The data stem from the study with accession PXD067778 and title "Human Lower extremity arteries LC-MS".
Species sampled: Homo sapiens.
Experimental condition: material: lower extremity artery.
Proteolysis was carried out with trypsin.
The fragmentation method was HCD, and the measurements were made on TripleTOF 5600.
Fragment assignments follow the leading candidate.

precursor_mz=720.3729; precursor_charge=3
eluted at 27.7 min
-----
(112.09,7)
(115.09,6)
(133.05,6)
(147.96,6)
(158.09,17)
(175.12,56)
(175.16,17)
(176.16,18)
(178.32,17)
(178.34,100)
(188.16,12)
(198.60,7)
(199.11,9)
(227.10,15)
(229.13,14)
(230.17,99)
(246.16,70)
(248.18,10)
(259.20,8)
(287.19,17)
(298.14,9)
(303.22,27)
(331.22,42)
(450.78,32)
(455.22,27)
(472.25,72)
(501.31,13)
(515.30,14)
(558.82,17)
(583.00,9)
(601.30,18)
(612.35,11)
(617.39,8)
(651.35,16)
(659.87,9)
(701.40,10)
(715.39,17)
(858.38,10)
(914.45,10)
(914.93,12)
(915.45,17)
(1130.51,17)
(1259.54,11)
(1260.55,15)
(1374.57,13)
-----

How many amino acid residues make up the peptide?
Residues: 15.

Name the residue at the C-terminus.
Arginine (R)

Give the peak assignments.
175.12: y1 +R
246.16: y2 +A
472.25: y4 +PE
601.30: y5 +E
858.38: y7 +QE
1130.51: y10 +SAN
1259.54: y11 +E
1374.57: y12 +D
914.93: y14^2 +PK(tmt)
331.22: b1 +(tmt)-T
450.78: b4^2 +PK(tmt)D
515.30: b5^2 +E
558.82: b6^2 +S
651.35: b8^2 +AN
715.39: b9^2 +Q
158.09: y1-NH3
229.13: y2-NH3
455.22: y4-NH3
303.22: a1
199.11: int(EP-CO)
227.10: int(EP)
298.14: int(PEA)
112.09: imm R-NH3
230.17: whole tag
1260.55: y11 iso1

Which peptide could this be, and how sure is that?
- (tmt)-TPK(tmt)DESANQEEPEAR	very high

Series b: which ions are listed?
b1, b4, b5, b6, b8 and b9.

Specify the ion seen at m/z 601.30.
mz=601.30; ion=y5; description=the last 5 residues (EPEAR), charge 1+

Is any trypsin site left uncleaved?
Count: 1. Location: after K3.

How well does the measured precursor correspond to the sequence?
The error is +2.8 ppm relative to the theoretical m/z of 720.3709.